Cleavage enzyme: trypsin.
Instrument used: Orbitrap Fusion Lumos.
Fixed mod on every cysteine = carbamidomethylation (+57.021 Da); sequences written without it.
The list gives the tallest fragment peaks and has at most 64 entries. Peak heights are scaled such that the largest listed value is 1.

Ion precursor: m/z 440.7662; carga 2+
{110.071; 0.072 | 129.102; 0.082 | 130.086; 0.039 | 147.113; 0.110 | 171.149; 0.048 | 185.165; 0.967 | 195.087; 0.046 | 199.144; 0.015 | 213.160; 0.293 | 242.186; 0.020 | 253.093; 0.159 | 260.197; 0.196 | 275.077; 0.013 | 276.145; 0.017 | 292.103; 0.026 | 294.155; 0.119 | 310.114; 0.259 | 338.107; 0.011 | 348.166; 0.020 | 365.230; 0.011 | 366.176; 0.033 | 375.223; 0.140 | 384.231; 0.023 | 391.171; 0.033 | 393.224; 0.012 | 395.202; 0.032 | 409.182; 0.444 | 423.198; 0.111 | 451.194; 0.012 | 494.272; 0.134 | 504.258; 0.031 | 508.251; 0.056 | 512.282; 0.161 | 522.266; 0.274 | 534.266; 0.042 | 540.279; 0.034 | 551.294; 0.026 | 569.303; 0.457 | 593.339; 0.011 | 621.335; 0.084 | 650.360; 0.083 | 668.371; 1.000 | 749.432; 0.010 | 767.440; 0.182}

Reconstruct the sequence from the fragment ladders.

Since the precursor at m/z 440.7662 has charge 2+, its neutral mass is 879.518 Da.

y ions, from the C-terminus, starting at water plus a proton (19.018):
y1 147.113: +128.095 = K
y2 260.197: +113.084 = L/I
y3 375.223: +115.026 = D
y4 512.282: +137.059 = H
y5 569.303: +57.021 = G
y6 668.371: +99.068 = V
y7 767.440: +99.069 = V
Whole peptide (MH+) minus the last y ion: 113.09 = L/I

b ions, from the N-terminus, starting at a proton (1.007):
b2 213.160: +212.153 = possibly L/I + V (order not shown)
b? 621.335: +408.175 = an unassigned stretch
The whole peptide (MH+ - H2O) lies 241.18 above the last b ion, matching possibly K + L/I (order not shown)

With a calculated mass of 879.518 Da, LVVGHDLK is the matched peptide. Telling L from I takes more than these masses.

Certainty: 99%
Identified fragments: imm(H) (110.071) | y1-H2O (129.102) | y1-NH3 (130.086) | y1 (147.113) | internal VV-CO (171.149) | a2 (185.165) | internal GH (195.087) | internal VV (199.144) | b2 (213.160) | y2-H2O (242.186) | internal HD (253.093) | y2 (260.197) | internal VGH (294.155) | internal GHD (310.114) | internal HDL (366.176) | y3 (375.223) | internal VVGH (393.224) | internal VGHD (409.182) | internal GHDL (423.198) | y4-H2O (494.272) | y4 (512.282) | y5-H2O (551.294) | y5 (569.303) | a6 (593.339) | b6 (621.335) | y6-H2O (650.360) | y6 (668.371) | y7-H2O (749.432) | y7 (767.440)